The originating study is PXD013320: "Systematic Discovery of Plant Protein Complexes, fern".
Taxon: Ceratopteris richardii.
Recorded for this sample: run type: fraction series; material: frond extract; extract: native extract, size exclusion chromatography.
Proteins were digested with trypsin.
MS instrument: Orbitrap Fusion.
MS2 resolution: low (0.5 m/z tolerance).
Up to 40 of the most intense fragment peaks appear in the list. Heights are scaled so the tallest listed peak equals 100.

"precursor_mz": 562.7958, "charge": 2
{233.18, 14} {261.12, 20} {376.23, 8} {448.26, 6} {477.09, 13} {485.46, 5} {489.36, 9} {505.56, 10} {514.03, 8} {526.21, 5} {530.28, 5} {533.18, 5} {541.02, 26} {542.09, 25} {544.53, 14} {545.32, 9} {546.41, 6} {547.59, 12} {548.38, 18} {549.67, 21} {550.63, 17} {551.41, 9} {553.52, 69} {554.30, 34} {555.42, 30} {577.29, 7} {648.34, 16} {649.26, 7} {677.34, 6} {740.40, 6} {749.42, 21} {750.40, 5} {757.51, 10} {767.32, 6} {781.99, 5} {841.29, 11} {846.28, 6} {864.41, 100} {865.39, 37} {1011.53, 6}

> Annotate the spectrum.
m/z 233.18: a2
m/z 261.12: b2
m/z 376.23: b3
m/z 448.26: y4
m/z 477.09: b4
m/z 530.28: b5-H2O
m/z 548.38: b5
m/z 553.52: prec-H2O^2
m/z 577.29: y5
m/z 648.34: y6
m/z 649.26: y6 13C
m/z 677.34: b6
m/z 749.42: y7
m/z 750.40: y7 13C
m/z 846.28: y8-H2O
m/z 864.41: y8
m/z 1011.53: y9

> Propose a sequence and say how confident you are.
LFDTAESTLK
Confidence: 99%

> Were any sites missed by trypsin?
The peptide contains none.

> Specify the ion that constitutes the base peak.
At m/z 864.41 the ion is y8, which denotes the last 8 residues (DTAESTLK), charge 1+.